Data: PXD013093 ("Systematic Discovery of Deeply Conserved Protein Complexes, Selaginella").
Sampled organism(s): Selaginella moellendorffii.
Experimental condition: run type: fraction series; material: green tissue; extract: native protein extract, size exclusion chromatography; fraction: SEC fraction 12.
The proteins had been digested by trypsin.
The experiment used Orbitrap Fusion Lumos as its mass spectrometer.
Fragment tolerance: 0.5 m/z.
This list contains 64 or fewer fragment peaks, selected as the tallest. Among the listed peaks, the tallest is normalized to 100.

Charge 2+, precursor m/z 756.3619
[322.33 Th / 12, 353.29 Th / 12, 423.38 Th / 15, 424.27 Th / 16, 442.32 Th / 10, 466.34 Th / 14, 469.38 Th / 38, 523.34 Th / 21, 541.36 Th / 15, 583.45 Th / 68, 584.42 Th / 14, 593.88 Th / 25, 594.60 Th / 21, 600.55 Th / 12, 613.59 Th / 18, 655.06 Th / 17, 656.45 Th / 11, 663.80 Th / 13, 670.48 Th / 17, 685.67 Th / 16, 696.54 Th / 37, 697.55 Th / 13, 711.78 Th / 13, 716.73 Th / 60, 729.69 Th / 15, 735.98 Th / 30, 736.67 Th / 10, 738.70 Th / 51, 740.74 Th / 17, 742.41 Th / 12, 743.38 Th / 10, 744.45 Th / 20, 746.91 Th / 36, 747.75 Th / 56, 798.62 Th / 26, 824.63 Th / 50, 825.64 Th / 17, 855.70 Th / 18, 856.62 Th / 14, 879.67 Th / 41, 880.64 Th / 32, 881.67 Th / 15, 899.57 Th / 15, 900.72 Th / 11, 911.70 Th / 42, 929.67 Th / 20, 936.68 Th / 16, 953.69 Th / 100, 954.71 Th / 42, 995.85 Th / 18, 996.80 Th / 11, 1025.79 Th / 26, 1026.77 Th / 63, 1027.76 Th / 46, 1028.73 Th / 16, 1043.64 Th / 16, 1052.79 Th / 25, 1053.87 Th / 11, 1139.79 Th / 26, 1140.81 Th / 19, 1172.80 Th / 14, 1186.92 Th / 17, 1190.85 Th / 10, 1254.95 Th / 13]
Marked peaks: 322.33 = y2 +FR, 469.38 = y3 +F, 583.45 = y4 +N, 696.54 = y5 +L, 824.63 = y6 +Q, 953.69 = y7 +E, 1052.79 = y8 +V, 1139.79 = y9 +S, 663.80 = y11^2 +AD, 929.67 = b9, 1043.64 = b10 +N, 1190.85 = b11 +F, 936.68 = y7-NH3, 442.32 = b5-H2O, 541.36 = b6-H2O, 670.48 = b7-H2O, 747.75 = prec-H2O^2, 584.42 = y4 iso1, 697.55 = y5 iso1, 825.64 = y6 iso1, 954.71 = y7 iso1, 1053.87 = y8 iso1, 1140.81 = y9 iso1
Peptide: EGADSVEQLNFFR
Reliability: 0.99
Chemical formula: C66H98N18O23
Share of listed intensity explained: 42%
Backbone bonds with an ion: 9 of 12
Observed mass: 1510.709 Da
Residues whose order the peaks leave open: E1-G2, A3-D4, F12-R13